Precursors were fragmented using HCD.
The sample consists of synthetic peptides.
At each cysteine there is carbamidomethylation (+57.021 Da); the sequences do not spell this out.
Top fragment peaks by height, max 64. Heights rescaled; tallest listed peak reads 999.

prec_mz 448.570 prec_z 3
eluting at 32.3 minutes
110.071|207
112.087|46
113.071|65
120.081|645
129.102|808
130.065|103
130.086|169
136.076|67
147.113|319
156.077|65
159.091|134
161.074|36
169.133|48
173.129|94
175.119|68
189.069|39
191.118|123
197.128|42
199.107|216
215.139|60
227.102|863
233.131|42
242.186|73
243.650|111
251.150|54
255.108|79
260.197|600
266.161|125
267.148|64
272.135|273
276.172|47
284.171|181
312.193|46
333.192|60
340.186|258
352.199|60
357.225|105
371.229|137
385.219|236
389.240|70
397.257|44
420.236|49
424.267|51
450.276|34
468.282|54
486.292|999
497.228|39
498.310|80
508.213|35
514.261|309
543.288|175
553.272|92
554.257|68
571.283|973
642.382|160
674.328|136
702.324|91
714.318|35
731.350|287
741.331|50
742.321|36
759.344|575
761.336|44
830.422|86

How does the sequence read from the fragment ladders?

A precursor at m/z 448.570 with charge 3+ means a neutral mass of 1342.688 Da.

Starting from water plus a proton (19.018), the y series reads from the C-terminus:
y1 147.113: +128.095 = K
y2 260.197: +113.084 = L/I
y3 389.240: +129.043 = E
y4 486.292: +97.052 = P
y? 642.382: +156.090 = possibly R, or G + V
Intact peptide (MH+) less the final y ion: 701.31 = an open gap

b ladder from the N-terminus, baseline proton = 1.007:
b2 272.135: +271.128 = possibly D + R
b3 385.219: +113.084 = L/I
b4 514.261: +129.042 = E
b5 571.283: +57.022 = G
b6 702.324: +131.041 = M
b7 759.344: +57.020 = G

Across the two ladders, b 759.344 to the complement of y 486.292: 99.07 = V

What the steps support is [gap 271.128]LEGMGVPELK; they leave the rest open. Mass does not tell L from I, so L stands for either.

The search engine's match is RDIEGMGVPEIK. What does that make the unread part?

271.128 Da is RD, whose residues add up to 271.128.
Total: 1342.691 Da calculated, 1342.688 Da from the precursor.

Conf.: 0.99
Assignments: 147.113 is y1; 260.197 is y2; 389.240 is y3; 486.292 is y4; 243.650 is y4²⁺; 642.382 is y6; 272.135 is b2; 385.219 is b3; 514.261 is b4; 571.283 is b5; 702.324 is b6; 759.344 is b7; 129.102 is y1-H2O; 130.086 is y1-NH3; 242.186 is y2-H2O; 371.229 is y3-H2O; 468.282 is y4-H2O; 255.108 is b2-NH3; 553.272 is b5-H2O; 554.257 is b5-NH3; 741.331 is b7-H2O; 742.321 is b7-NH3; 357.225 is a3; 543.288 is a5; 674.328 is a6; 731.350 is a7; 161.074 is GM-CO internal; 169.133 is VP-CO internal; 189.069 is GM internal; 197.128 is VP internal; 199.107 is PE-CO internal; 227.102 is PE internal; 340.186 is PEI internal; 112.087 is imm(R-NH3)